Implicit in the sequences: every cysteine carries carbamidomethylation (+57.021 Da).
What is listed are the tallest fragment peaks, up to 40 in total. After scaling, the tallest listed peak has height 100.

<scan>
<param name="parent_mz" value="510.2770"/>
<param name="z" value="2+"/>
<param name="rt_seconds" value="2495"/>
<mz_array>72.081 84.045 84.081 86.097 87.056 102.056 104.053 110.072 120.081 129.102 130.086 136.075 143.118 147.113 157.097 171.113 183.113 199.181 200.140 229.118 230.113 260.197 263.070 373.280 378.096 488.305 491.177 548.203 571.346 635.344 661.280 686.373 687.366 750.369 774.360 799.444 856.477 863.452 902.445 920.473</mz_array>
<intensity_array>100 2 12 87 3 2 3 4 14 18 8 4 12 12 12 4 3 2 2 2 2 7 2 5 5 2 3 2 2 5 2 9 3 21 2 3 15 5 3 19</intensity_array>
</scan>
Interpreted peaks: 72.081 imm. V, 84.081 imm. K-NH3, 86.097 imm. L/I, 104.053 imm. M, 129.102 a2, 130.086 y1-NH3, 143.118 int. GI-CO, 147.113 y1, 157.097 b2, 171.113 int. GI, 229.118 int. ID, 260.197 y2, 263.070 int. DM[+15.9949], 373.280 y3, 378.096 int. DM[+15.9949]D, 488.305 y4, 491.177 int. IDM[+15.9949]D, 571.346 y5-CH4SO, 635.344 y5, 686.373 y6-CH4SO, 750.369 y6, 856.477 y8-CH4SO, 863.452 y7, 920.473 y8
Ranked matches:
#1 VGIDM[+15.9949]DLLK (confidence 0.99)
PTMs: oxidation on M5 | Chemical formula: C44H78N10O15S | Calculated mass: 1018.5369 Da | Source protein: ABC transporter, substrate-binding protein, family 3 (HMP0721_1730, E6MI25) | Location: 59-67 | Stretches of unproven order: none

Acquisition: Species listed for the study: Anaerostipes caccae and Pseudoramibacter alactolyticus. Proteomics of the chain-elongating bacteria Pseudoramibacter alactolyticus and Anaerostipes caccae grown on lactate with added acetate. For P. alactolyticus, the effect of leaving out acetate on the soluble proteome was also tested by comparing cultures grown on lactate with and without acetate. Mid-exponential cell pellets lysed by bead beating in deoxycholate/B-PER, TCA precipitation, reduction/alkylation, trypsin digestion, C18 tip cleanup; label-free nanoLC-MS/MS on Q Exactive, C18, positive mode, Top10 DDA. Sample conditions: material: cells; time: mid-exponential phase. Cleaved with trypsin. Note that the data were acquired on Q Exactive with HCD fragmentation.